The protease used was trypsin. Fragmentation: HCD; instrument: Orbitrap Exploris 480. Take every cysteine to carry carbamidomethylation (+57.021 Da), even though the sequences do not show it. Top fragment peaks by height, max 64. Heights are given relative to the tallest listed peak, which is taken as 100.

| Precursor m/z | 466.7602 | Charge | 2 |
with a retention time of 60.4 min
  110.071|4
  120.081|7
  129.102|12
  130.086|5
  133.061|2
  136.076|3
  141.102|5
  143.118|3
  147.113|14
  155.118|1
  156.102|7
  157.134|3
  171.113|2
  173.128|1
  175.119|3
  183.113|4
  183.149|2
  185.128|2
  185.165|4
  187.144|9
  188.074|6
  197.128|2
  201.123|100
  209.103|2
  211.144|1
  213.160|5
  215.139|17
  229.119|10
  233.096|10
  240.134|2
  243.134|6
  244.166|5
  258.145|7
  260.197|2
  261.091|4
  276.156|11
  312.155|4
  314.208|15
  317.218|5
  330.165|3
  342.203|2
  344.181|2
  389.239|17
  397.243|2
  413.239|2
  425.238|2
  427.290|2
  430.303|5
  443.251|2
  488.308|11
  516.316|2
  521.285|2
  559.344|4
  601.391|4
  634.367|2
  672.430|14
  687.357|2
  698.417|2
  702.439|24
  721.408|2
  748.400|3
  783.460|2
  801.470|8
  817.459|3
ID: MELELGLK
ID confidence: very high
Also possible: none
Mass error: +1.1 ppm
Matched intensity: 20%
Cleavages seen: 7 of 7
Peak assignments: 129.102 y1-H2O | 130.086 y1-NH3 | 147.113 y1 | 233.096 a2 | 260.197 y2 | 261.091 b2 | 317.218 y3 | 430.303 y4 | 559.344 y5 | 672.430 y6 | 783.460 y7-H2O | 801.470 y7